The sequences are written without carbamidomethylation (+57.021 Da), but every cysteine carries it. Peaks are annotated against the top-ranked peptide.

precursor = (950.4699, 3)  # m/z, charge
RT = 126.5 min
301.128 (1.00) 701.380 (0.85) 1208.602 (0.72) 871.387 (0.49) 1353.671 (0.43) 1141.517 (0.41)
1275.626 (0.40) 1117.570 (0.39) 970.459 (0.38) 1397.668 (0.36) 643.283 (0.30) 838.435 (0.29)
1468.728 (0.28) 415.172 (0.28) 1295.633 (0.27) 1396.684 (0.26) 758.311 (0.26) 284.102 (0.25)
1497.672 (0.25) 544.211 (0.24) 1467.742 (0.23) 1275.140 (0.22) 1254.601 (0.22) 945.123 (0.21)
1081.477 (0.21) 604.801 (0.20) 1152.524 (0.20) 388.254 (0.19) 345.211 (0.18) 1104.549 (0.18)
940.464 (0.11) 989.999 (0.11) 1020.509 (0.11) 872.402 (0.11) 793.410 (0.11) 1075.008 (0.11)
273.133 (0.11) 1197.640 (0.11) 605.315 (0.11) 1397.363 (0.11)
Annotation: y3 +LQK (388.254); y6 +PTD (701.380); y7 +H (838.435); y10 +PCL (1208.602); y10²⁺ (604.801); y11 +S (1295.633); y12 +T (1396.684); y13 +A (1467.742); y17²⁺ (940.464); y18²⁺ +V (989.999); y23²⁺ (1275.140); b2 +YH (301.128); b3 +N (415.172); b4 +E (544.211); b5 +V (643.283); b6 +D (758.311); b7 +I (871.387); b8 +V (970.459); b10 +GN (1141.517); b11 +I (1254.601); b19²⁺ (1075.008); a2 (273.133)
Candidate peptides:
#1 YHNEVDIVGNIQATSPCLHPTDLQK (confidence 99%)
Mods: only the fixed ones
Formula: C123H193N35O41S
Calculated mass: 2848.3814 Da
Error: +2.3 ppm
Matched intensity: 65%
Backbone bonds with an ion: 16 of 24
Protein: N-acylneuraminate cytidylyltransferase (CMAS, Q8NFW8)
Protein positions: 132-156
Taxon: Homo sapiens
Neutral mass: 2848.388 Da
Order taken from the database: Y1-H2, G9-N10, P16-L18, P20-D22, L23-K25

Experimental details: The specimen is from Homo sapiens. The sample: strain: K562; treatment: none (nuclear proteome); extract: nuclear extract, FASP digest; method: label-free, SAX fractionation; fraction: SAX pH 6. Tandem mass spectra were obtained by HCD.